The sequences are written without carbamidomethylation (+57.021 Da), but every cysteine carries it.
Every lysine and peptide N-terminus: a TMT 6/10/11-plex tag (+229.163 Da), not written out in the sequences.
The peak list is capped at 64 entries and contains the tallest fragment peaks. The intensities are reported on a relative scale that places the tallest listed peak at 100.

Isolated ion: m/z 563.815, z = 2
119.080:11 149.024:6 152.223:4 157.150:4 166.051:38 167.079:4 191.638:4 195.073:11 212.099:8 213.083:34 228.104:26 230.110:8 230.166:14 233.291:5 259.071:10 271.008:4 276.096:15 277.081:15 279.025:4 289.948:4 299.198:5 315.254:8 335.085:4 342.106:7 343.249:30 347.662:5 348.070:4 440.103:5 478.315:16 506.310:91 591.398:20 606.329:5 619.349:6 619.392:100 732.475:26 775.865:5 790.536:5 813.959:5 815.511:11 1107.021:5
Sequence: LYLLTQM[+15.9949]
ID confidence: near certain
Modified residues: oxidation on M7 | Formula: C49[13C]4H88N9[15N]O14S | Theoretical neutral mass: 1125.6307 Da | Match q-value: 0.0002 | Protein match: TRPM8 channel-associated factor 1 (Tcaf1, Q8BNE1) | Residues: 916-922 | Order taken from the database: T5-Q6
Peak labels:
619.392: b3
506.310: b2
166.051: y1
343.249: b1
732.475: b4
591.398: a3
478.315: a2
276.096: y2-H2O
277.081: y2-NH3
230.166: intact tag
815.511: b5-H2O
230.110: y2-CH4SO
315.254: a1

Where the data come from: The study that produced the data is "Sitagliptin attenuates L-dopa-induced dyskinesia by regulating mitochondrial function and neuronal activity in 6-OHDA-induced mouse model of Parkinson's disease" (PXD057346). Sample organism: Mus musculus. Experimental condition: run type: fraction series; material: striatum; mixed conditions: vehicle + L-dopa and sitagliptin + L-dopa; fraction: fraction 03. Enzyme: trypsin. Fragmentation by HCD; spectra measured on Orbitrap Exploris 240.